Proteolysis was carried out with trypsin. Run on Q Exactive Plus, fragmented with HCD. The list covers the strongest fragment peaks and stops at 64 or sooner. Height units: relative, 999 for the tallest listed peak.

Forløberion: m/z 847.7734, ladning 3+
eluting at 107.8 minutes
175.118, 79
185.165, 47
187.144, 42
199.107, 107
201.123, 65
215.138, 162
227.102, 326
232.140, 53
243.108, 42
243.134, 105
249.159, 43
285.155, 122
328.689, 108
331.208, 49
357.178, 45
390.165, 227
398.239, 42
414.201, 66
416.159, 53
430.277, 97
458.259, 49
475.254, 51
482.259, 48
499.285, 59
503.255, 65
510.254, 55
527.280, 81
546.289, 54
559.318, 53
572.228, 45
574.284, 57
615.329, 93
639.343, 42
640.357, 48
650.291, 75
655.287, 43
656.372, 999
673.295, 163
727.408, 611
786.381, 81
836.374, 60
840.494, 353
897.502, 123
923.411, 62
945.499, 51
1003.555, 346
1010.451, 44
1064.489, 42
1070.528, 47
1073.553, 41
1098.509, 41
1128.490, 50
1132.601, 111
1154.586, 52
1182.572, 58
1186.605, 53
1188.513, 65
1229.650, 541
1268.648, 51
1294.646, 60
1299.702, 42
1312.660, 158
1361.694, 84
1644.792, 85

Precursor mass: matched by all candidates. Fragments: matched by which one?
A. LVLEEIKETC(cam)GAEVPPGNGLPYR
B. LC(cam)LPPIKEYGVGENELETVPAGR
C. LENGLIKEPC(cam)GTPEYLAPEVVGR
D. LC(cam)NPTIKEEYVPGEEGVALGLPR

Answer: C (LENGLIKEPC(cam)GTPEYLAPEVVGR).

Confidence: 99%
Annotated peaks:
| m/z | ion |
|---|---|
| 175.118 | y1 |
| 199.107 | int(TP) |
| 215.138 | a2 |
| 227.102 | int(EP) |
| 232.140 | y2 |
| 243.134 | b2 |
| 285.155 | int(NGL) |
| 328.689 | y6²⁺ |
| 331.208 | y3 |
| 357.178 | b3 |
| 390.165 | int(PEY) |
| 398.239 | int(NGLI) |
| 414.201 | b4 |
| 416.159 | int(PC(cam)GT) |
| 430.277 | y4 |
| 482.259 | int(PEVVG) |
| 499.285 | a5 |
| 510.254 | b5-NH3 |
| 527.280 | b5 |
| 559.318 | y5 |
| 574.284 | int(PEYLA) |
| 615.329 | y11²⁺ |
| 639.343 | y6-NH3 |
| 656.372 | y6 |
| 727.408 | y7 |
| 840.494 | y8 |
| 897.502 | b8 |
| 1003.555 | y9 |
| 1132.601 | y10 |
| 1154.586 | b10 |
| 1229.650 | y11 |
| 1294.646 | b12-H2O |
| 1312.660 | b12 |
| 1644.792 | y15 |